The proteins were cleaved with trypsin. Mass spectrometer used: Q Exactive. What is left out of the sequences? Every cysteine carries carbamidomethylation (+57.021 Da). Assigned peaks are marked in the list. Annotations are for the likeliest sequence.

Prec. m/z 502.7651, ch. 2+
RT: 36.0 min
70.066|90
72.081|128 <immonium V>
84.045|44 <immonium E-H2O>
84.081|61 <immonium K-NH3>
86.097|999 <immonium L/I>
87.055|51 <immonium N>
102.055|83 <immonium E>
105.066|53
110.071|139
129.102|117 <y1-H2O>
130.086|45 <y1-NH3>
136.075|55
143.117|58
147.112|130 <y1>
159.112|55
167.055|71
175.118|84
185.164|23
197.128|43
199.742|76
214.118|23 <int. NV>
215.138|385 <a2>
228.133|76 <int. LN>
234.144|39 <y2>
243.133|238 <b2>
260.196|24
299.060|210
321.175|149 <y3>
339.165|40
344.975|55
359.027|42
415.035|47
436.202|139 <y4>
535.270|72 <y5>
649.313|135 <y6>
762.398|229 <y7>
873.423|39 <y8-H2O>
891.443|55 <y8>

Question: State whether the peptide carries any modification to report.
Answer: Nope.

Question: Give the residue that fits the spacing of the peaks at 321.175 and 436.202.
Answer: Taking the difference yields 115.027, in agreement with aspartate (D), residue mass 115.027.

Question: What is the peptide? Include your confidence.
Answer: LELNVDSSK - 99%

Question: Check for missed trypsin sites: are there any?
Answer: No site was missed.

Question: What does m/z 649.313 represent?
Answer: The ion observed at m/z 649.313 is y6. It represents the last 6 residues (NVDSSK), charge 1+.